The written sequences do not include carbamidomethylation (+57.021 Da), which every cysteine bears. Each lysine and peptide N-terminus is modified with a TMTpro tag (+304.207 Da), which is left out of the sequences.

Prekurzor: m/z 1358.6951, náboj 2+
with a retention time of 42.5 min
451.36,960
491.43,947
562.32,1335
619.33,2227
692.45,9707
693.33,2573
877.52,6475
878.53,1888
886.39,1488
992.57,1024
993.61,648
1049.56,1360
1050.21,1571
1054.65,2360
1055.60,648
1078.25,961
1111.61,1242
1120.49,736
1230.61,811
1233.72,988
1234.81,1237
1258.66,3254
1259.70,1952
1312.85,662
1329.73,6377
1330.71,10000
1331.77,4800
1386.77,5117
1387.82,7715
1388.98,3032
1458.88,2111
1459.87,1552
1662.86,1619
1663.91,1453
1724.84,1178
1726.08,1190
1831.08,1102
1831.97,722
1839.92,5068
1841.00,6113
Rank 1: GEAGPP[Oxidation]GPAGFAGPP[Oxidation]GADGQP[Oxidation]GAK [65%] or none of these [35%]
Fragment annotation:
451.36,960 [y1]
491.43,947 [b2]
562.32,1335 [b3]
619.33,2227 [b4]
692.45,9707 [y4]
693.33,2573 [y4+i]
877.52,6475 [y6]
878.53,1888 [y6+i]
886.39,1488 [b7]
992.57,1024 [y7]
993.61,648 [y7+i]
1049.56,1360 [y20^2]
1050.21,1571 [?]
1054.65,2360 [b9]
1055.60,648 [b9+i]
1078.25,961 [y21^2]
1111.61,1242 [b10]
1120.49,736 [y9]
1230.61,811 [a11]
1233.72,988 [y10]
1234.81,1237 [?]
1258.66,3254 [b11]
1259.70,1952 [b11+i]
1312.85,662 [y11-H2O]
1329.73,6377 [b12]
1330.71,10000 [y11]
1331.77,4800 [y11+i]
1386.77,5117 [b13]
1387.82,7715 [y12]
1388.98,3032 [y12+i]
1458.88,2111 [y13]
1459.87,1552 [y13+i]
1662.86,1619 [y15]
1663.91,1453 [y15+i]
1724.84,1178 [b17]
1726.08,1190 [?]
1831.08,1102 [y17]
1831.97,722 [y17+i]
1839.92,5068 [b18]
1841.00,6113 [b18+i]

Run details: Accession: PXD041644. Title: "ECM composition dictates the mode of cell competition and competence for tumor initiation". Sample from Mus musculus. Experimental condition: material: dermis. Cleavage enzyme: trypsin. Instrument used: Orbitrap Fusion Lumos. Fragmentation used: CID. Expect fragment mass errors of up to 0.5 m/z.